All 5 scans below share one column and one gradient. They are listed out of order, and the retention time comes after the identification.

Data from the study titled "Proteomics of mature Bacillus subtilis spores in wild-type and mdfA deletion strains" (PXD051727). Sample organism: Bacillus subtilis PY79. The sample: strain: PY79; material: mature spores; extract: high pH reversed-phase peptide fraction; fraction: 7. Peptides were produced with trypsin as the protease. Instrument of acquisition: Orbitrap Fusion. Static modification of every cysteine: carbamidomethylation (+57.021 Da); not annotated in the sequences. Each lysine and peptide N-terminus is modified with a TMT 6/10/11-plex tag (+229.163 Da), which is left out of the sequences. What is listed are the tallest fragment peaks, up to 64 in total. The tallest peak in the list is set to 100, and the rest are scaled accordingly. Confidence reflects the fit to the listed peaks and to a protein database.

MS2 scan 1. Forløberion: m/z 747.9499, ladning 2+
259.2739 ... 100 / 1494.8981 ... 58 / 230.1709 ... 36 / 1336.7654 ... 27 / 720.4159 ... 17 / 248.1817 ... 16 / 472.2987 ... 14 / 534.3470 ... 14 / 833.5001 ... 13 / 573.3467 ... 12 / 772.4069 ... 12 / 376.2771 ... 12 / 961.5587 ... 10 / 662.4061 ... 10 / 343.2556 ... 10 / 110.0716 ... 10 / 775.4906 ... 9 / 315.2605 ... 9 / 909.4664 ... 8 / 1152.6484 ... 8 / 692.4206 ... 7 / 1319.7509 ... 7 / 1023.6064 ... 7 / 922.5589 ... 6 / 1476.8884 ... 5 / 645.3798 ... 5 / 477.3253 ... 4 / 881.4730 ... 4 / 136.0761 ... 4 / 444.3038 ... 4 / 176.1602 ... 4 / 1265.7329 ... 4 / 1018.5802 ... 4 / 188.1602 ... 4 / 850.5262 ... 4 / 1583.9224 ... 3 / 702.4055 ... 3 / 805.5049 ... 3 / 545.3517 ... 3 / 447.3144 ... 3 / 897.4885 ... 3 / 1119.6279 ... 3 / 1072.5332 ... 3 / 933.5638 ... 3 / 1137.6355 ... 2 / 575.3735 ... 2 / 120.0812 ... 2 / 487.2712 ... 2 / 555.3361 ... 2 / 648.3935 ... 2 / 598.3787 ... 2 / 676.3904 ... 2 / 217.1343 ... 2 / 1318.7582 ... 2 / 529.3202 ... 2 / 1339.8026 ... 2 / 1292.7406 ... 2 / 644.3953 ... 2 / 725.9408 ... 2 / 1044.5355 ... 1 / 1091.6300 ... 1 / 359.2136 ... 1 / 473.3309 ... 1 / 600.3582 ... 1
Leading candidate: LETFLQGTK
Posterior probability: 99%
Next best: none found
Labelled peaks:
259.2739 ... 100 <?> / 1494.8981 ... 58 <precursor> / 230.1709 ... 36 <tag ion> / 1336.7654 ... 27 <?> / 720.4159 ... 17 <b4> / 248.1817 ... 16 <?> / 472.2987 ... 14 <b2> / 534.3470 ... 14 <y3> / 833.5001 ... 13 <b5> / 573.3467 ... 12 <b3> / 772.4069 ... 12 <?> / 376.2771 ... 12 <y1> / 961.5587 ... 10 <b6> / 662.4061 ... 10 <y4> / 343.2556 ... 10 <b1> / 110.0716 ... 10 <?> / 775.4906 ... 9 <y5> / 315.2605 ... 9 <a1> / 909.4664 ... 8 <?> / 1152.6484 ... 8 <y8> / 692.4206 ... 7 <a4> / 1319.7509 ... 7 <?> / 1023.6064 ... 7 <y7> / 922.5589 ... 6 <y6> / 1476.8884 ... 5 <?> / 645.3798 ... 5 <y4-NH3> / 477.3253 ... 4 <y2> / 881.4730 ... 4 <?> / 136.0761 ... 4 <?> / 444.3038 ... 4 <a2> / 176.1602 ... 4 <?> / 1265.7329 ... 4 <?> / 1018.5802 ... 4 <b7> / 188.1602 ... 4 <?> / 850.5262 ... 4 <?> / 1583.9224 ... 3 <?> / 702.4055 ... 3 <b4-H2O> / 805.5049 ... 3 <a5> / 545.3517 ... 3 <a3> / 447.3144 ... 3 <?> / 897.4885 ... 3 <?> / 1119.6279 ... 3 <b8> / 1072.5332 ... 3 <?> / 933.5638 ... 3 <a6> / 1137.6355 ... 2 <?> / 575.3735 ... 2 <?> / 120.0812 ... 2 <Imm-F> / 487.2712 ... 2 <?> / 555.3361 ... 2 <b3-H2O> / 648.3935 ... 2 <?> / 598.3787 ... 2 <?> / 676.3904 ... 2 <?> / 217.1343 ... 2 <?> / 1318.7582 ... 2 <?> / 529.3202 ... 2 <?> / 1339.8026 ... 2 <?> / 1292.7406 ... 2 <?> / 644.3953 ... 2 <y4-H2O> / 725.9408 ... 2 <?> / 1044.5355 ... 1 <?> / 1091.6300 ... 1 <a8> / 359.2136 ... 1 <?> / 473.3309 ... 1 <?> / 600.3582 ... 1 <?>
Recorded at 73.7 min

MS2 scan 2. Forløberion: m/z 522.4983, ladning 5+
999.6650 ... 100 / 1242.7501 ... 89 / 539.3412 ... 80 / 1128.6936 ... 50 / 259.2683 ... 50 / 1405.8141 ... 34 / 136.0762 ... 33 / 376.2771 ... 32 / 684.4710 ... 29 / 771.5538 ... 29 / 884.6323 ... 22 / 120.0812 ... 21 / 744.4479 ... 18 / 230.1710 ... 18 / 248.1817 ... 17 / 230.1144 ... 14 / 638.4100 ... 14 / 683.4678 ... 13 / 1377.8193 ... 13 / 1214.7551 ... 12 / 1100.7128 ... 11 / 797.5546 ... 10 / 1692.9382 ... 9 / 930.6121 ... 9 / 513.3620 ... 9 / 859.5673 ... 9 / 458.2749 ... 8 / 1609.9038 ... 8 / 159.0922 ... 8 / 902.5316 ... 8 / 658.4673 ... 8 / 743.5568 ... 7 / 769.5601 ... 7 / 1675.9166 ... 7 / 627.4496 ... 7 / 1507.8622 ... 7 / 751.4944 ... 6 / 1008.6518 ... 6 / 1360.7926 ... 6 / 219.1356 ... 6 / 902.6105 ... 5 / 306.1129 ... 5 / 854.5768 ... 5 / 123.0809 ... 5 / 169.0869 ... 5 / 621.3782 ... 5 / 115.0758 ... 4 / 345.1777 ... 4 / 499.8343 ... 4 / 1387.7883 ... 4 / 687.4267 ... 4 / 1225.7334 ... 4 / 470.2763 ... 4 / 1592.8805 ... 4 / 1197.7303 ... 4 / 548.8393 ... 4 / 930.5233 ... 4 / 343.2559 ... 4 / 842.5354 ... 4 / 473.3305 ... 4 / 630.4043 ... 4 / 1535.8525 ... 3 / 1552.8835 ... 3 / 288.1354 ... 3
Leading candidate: KALLDENYFGTM[Oxidation]LVYK
Posterior probability: 99%
Next best: none found
Labelled peaks:
999.6650 ... 100 <b5> / 1242.7501 ... 89 <b7> / 539.3412 ... 80 <y2> / 1128.6936 ... 50 <?> / 259.2683 ... 50 <?> / 1405.8141 ... 34 <b8> / 136.0762 ... 33 <Imm-Y> / 376.2771 ... 32 <y1> / 684.4710 ... 29 <?> / 771.5538 ... 29 <b3> / 884.6323 ... 22 <b4> / 120.0812 ... 21 <Imm-F> / 744.4479 ... 18 <?> / 230.1710 ... 18 <tag ion> / 248.1817 ... 17 <?> / 230.1144 ... 14 <?> / 638.4100 ... 14 <y3> / 683.4678 ... 13 <?> / 1377.8193 ... 13 <a8> / 1214.7551 ... 12 <a7> / 1100.7128 ... 11 <?> / 797.5546 ... 10 <?> / 1692.9382 ... 9 <b11-H2O> / 930.6121 ... 9 <?> / 513.3620 ... 9 <?> / 859.5673 ... 9 <?> / 458.2749 ... 8 <?> / 1609.9038 ... 8 <b10> / 159.0922 ... 8 <?> / 902.5316 ... 8 <?> / 658.4673 ... 8 <b2> / 743.5568 ... 7 <a3> / 769.5601 ... 7 <?> / 1675.9166 ... 7 <?> / 627.4496 ... 7 <?> / 1507.8622 ... 7 <?> / 751.4944 ... 6 <y4> / 1008.6518 ... 6 <?> / 1360.7926 ... 6 <?> / 219.1356 ... 6 <?> / 902.6105 ... 5 <?> / 306.1129 ... 5 <GTM[Oxidation] internal> / 854.5768 ... 5 <?> / 123.0809 ... 5 <?> / 169.0869 ... 5 <?> / 621.3782 ... 5 <y3-NH3> / 115.0758 ... 4 <?> / 345.1777 ... 4 <?> / 499.8343 ... 4 <?> / 1387.7883 ... 4 <?> / 687.4267 ... 4 <?> / 1225.7334 ... 4 <b7-NH3> / 470.2763 ... 4 <?> / 1592.8805 ... 4 <b10-NH3> / 1197.7303 ... 4 <?> / 548.8393 ... 4 <?> / 930.5233 ... 4 <?> / 343.2559 ... 4 <?> / 842.5354 ... 4 <?> / 473.3305 ... 4 <?> / 630.4043 ... 4 <?> / 1535.8525 ... 3 <b9-NH3> / 1552.8835 ... 3 <b9> / 288.1354 ... 3 <?>
Recorded at 82.4 min

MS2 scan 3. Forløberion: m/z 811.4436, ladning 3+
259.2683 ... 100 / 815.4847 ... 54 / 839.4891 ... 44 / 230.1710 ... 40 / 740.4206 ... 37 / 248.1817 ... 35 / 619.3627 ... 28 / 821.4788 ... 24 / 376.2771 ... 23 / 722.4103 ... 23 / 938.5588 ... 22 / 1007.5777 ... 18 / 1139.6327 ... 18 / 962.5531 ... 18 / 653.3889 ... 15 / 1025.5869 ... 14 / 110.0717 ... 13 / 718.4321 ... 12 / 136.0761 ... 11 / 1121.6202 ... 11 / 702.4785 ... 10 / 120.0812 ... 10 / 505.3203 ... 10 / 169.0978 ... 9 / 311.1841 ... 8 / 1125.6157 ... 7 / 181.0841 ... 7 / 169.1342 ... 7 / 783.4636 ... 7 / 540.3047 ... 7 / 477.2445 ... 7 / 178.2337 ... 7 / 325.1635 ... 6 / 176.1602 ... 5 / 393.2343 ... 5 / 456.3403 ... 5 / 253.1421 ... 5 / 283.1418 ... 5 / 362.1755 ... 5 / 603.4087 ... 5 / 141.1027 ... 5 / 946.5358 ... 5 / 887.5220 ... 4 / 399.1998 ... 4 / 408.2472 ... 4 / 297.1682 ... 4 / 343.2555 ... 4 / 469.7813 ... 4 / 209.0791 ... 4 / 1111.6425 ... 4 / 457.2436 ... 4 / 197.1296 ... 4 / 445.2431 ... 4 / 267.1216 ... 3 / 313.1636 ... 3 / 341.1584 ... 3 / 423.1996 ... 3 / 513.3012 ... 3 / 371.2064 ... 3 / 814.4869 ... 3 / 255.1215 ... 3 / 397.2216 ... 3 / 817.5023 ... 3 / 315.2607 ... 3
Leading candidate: YFLSVVSNPAYFPVNEK
Posterior probability: 99%
Next best: none found
Labelled peaks:
259.2683 ... 100 <?> / 815.4847 ... 54 <y5> / 839.4891 ... 44 <b5> / 230.1710 ... 40 <tag ion> / 740.4206 ... 37 <b4> / 248.1817 ... 35 <?> / 619.3627 ... 28 <y3> / 821.4788 ... 24 <b5-H2O> / 376.2771 ... 23 <y1> / 722.4103 ... 23 <b4-H2O> / 938.5588 ... 22 <b6> / 1007.5777 ... 18 <b7-H2O> / 1139.6327 ... 18 <b8> / 962.5531 ... 18 <y6> / 653.3889 ... 15 <b3> / 1025.5869 ... 14 <b7> / 110.0717 ... 13 <?> / 718.4321 ... 12 <y4> / 136.0761 ... 11 <Imm-Y> / 1121.6202 ... 11 <b8-H2O> / 702.4785 ... 10 <?> / 120.0812 ... 10 <Imm-F> / 505.3203 ... 10 <y2> / 169.0978 ... 9 <PA internal> / 311.1841 ... 8 <?> / 1125.6157 ... 7 <y7> / 181.0841 ... 7 <?> / 169.1342 ... 7 <PV-CO internal> / 783.4636 ... 7 <?> / 540.3047 ... 7 <b2> / 477.2445 ... 7 <?> / 178.2337 ... 7 <?> / 325.1635 ... 6 <?> / 176.1602 ... 5 <?> / 393.2343 ... 5 <b1> / 456.3403 ... 5 <?> / 253.1421 ... 5 <?> / 283.1418 ... 5 <NPA internal> / 362.1755 ... 5 <?> / 603.4087 ... 5 <?> / 141.1027 ... 5 <PA-CO internal> / 946.5358 ... 5 <?> / 887.5220 ... 4 <?> / 399.1998 ... 4 <?> / 408.2472 ... 4 <y5 2+> / 297.1682 ... 4 <?> / 343.2555 ... 4 <?> / 469.7813 ... 4 <?> / 209.0791 ... 4 <?> / 1111.6425 ... 4 <a8> / 457.2436 ... 4 <?> / 197.1296 ... 4 <PV internal> / 445.2431 ... 4 <?> / 267.1216 ... 3 <?> / 313.1636 ... 3 <?> / 341.1584 ... 3 <?> / 423.1996 ... 3 <?> / 513.3012 ... 3 <?> / 371.2064 ... 3 <?> / 814.4869 ... 3 <?> / 255.1215 ... 3 <?> / 397.2216 ... 3 <?> / 817.5023 ... 3 <?> / 315.2607 ... 3 <?>
Recorded at 98.9 min

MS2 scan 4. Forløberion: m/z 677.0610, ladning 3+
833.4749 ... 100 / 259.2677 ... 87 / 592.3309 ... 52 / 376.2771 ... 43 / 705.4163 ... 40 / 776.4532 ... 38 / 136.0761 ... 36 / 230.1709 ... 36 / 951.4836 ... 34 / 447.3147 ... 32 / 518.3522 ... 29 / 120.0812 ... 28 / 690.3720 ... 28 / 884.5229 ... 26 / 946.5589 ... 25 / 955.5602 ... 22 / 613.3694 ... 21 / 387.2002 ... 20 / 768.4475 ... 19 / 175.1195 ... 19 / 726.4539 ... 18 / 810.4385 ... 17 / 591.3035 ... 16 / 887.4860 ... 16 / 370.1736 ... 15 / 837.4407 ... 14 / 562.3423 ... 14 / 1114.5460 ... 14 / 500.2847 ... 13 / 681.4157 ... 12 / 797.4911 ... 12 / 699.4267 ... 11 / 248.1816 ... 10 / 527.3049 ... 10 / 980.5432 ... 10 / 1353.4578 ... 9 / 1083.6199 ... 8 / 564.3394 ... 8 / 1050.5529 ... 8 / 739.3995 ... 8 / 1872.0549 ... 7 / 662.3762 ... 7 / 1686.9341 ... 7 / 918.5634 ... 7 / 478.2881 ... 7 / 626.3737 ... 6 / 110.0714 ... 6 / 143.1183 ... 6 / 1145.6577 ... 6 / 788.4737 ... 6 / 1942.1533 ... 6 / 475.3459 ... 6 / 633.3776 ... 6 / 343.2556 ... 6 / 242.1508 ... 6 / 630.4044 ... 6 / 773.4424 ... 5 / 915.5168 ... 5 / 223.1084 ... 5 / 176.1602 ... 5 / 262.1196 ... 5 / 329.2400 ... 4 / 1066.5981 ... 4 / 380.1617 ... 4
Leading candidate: TFNIAGLQASAIIIPDR
Posterior probability: 99%
Next best: none found
Labelled peaks:
833.4749 ... 100 <b6> / 259.2677 ... 87 <?> / 592.3309 ... 52 <b3> / 376.2771 ... 43 <?> / 705.4163 ... 40 <b4> / 776.4532 ... 38 <b5> / 136.0761 ... 36 <?> / 230.1709 ... 36 <tag ion> / 951.4836 ... 34 <?> / 447.3147 ... 32 <?> / 518.3522 ... 29 <?> / 120.0812 ... 28 <Imm-F> / 690.3720 ... 28 <?> / 884.5229 ... 26 <y8> / 946.5589 ... 25 <b7> / 955.5602 ... 22 <y9> / 613.3694 ... 21 <y5> / 387.2002 ... 20 <y3> / 768.4475 ... 19 <?> / 175.1195 ... 19 <y1> / 726.4539 ... 18 <y6> / 810.4385 ... 17 <?> / 591.3035 ... 16 <?> / 887.4860 ... 16 <?> / 370.1736 ... 15 <y3-NH3> / 837.4407 ... 14 <?> / 562.3423 ... 14 <?> / 1114.5460 ... 14 <?> / 500.2847 ... 13 <y4> / 681.4157 ... 12 <?> / 797.4911 ... 12 <y7> / 699.4267 ... 11 <?> / 248.1816 ... 10 <?> / 527.3049 ... 10 <?> / 980.5432 ... 10 <?> / 1353.4578 ... 9 <?> / 1083.6199 ... 8 <y10> / 564.3394 ... 8 <a3> / 1050.5529 ... 8 <?> / 739.3995 ... 8 <?> / 1872.0549 ... 7 <?> / 662.3762 ... 7 <?> / 1686.9341 ... 7 <?> / 918.5634 ... 7 <a7> / 478.2881 ... 7 <b2> / 626.3737 ... 6 <?> / 110.0714 ... 6 <?> / 143.1183 ... 6 <?> / 1145.6577 ... 6 <b9> / 788.4737 ... 6 <?> / 1942.1533 ... 6 <?> / 475.3459 ... 6 <?> / 633.3776 ... 6 <?> / 343.2556 ... 6 <?> / 242.1508 ... 6 <LQ internal> / 630.4044 ... 6 <?> / 773.4424 ... 5 <?> / 915.5168 ... 5 <?> / 223.1084 ... 5 <?> / 176.1602 ... 5 <?> / 262.1196 ... 5 <FN internal> / 329.2400 ... 4 <?> / 1066.5981 ... 4 <y10-NH3> / 380.1617 ... 4 <?>
Another precursor seems to contribute: VM[Oxidation]DVFNYFSYAAK [z=3] - y1 (376.2771), y2 (447.3147), y3 (518.3522), b3 (591.3035), y4 (681.4157), b4 (690.3720), y5 (768.4475), b5 (837.4407), y6 (915.5168), b6 (951.4836), b7 (1114.5460)
Recorded at 93.4 min

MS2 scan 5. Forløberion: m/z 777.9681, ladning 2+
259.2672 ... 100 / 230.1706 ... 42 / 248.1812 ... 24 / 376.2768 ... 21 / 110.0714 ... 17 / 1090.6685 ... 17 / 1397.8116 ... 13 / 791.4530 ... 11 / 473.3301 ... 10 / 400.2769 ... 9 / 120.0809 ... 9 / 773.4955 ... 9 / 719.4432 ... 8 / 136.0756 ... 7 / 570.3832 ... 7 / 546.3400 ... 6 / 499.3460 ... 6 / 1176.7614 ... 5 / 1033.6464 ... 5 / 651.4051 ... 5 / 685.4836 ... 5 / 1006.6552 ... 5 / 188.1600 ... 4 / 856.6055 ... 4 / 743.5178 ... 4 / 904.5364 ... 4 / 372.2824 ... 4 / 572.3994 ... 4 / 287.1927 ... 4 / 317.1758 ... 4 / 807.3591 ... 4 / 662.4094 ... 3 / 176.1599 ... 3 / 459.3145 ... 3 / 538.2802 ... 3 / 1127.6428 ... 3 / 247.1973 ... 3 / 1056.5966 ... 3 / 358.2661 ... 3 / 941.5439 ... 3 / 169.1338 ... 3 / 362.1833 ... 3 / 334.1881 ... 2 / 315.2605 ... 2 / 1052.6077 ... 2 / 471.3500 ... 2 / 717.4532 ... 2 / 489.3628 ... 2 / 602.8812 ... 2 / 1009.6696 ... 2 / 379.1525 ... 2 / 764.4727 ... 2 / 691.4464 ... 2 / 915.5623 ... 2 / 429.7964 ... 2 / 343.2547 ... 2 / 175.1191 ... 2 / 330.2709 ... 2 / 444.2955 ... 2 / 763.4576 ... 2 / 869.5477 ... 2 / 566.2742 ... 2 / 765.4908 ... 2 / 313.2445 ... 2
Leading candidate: GLVYEIFQK
Posterior probability: 99%
Next best: none found
Labelled peaks:
259.2672 ... 100 <?> / 230.1706 ... 42 <tag ion> / 248.1812 ... 24 <?> / 376.2768 ... 21 <y1> / 110.0714 ... 17 <?> / 1090.6685 ... 17 <?> / 1397.8116 ... 13 <?> / 791.4530 ... 11 <b5> / 473.3301 ... 10 <?> / 400.2769 ... 9 <b2> / 120.0809 ... 9 <Imm-F> / 773.4955 ... 9 <?> / 719.4432 ... 8 <?> / 136.0756 ... 7 <Imm-Y> / 570.3832 ... 7 <?> / 546.3400 ... 6 <?> / 499.3460 ... 6 <b3> / 1176.7614 ... 5 <?> / 1033.6464 ... 5 <?> / 651.4051 ... 5 <y3> / 685.4836 ... 5 <?> / 1006.6552 ... 5 <?> / 188.1600 ... 4 <?> / 856.6055 ... 4 <?> / 743.5178 ... 4 <?> / 904.5364 ... 4 <b6> / 372.2824 ... 4 <a2> / 572.3994 ... 4 <?> / 287.1927 ... 4 <b1> / 317.1758 ... 4 <?> / 807.3591 ... 4 <?> / 662.4094 ... 3 <b4> / 176.1599 ... 3 <?> / 459.3145 ... 3 <?> / 538.2802 ... 3 <?> / 1127.6428 ... 3 <?> / 247.1973 ... 3 <?> / 1056.5966 ... 3 <y6> / 358.2661 ... 3 <y1-H2O> / 941.5439 ... 3 <?> / 169.1338 ... 3 <?> / 362.1833 ... 3 <?> / 334.1881 ... 2 <?> / 315.2605 ... 2 <?> / 1052.6077 ... 2 <?> / 471.3500 ... 2 <a3> / 717.4532 ... 2 <?> / 489.3628 ... 2 <?> / 602.8812 ... 2 <?> / 1009.6696 ... 2 <?> / 379.1525 ... 2 <?> / 764.4727 ... 2 <?> / 691.4464 ... 2 <?> / 915.5623 ... 2 <?> / 429.7964 ... 2 <?> / 343.2547 ... 2 <?> / 175.1191 ... 2 <?> / 330.2709 ... 2 <?> / 444.2955 ... 2 <?> / 763.4576 ... 2 <a5> / 869.5477 ... 2 <?> / 566.2742 ... 2 <?> / 765.4908 ... 2 <?> / 313.2445 ... 2 <?>
Recorded at 88.0 min